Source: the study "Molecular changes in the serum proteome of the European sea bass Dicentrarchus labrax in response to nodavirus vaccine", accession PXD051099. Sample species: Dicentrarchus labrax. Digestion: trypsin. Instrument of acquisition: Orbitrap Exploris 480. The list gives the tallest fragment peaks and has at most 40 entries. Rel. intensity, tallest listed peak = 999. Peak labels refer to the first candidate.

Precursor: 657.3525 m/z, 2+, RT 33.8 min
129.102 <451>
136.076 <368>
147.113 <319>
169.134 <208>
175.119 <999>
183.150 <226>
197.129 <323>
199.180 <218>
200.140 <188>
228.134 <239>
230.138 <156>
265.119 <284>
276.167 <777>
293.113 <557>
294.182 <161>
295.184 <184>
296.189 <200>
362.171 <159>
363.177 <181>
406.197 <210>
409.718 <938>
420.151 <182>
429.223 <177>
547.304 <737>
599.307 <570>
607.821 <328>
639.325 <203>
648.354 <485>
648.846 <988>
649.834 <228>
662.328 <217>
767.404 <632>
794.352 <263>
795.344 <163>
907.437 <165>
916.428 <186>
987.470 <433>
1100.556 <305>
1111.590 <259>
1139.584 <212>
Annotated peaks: a2 (169.134), y1 (175.119), b2 (197.129), y6^2+ (409.718), y4 (547.304), y10-NH3^2+ (599.307), y10^2+ (607.821), precursor-H2O^2+ (648.354), precursor-NH3^2+ (648.846), y5 (662.328), b7 (767.404), y7-NH3 (916.428), y8-NH3 (987.470), y9-NH3 (1100.556), a10 (1111.590), b10 (1139.584)
Rank 1: VPLADRDVC[+57.0215]IR (near certain)
Modified residues: carbamidomethylation on C9 | Monoisotopic mass: 1312.6922 Da | Cleavages seen: 6 of 10 | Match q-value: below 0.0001 | From protein: Vitamin K-dependent protein C (proca, A0A8P4KGN8) | Protein positions: 343-353 | Organism: Dicentrarchus labrax | Neutral mass: 1312.690 Da | Stretches of unproven order: L3-D5, V8-I10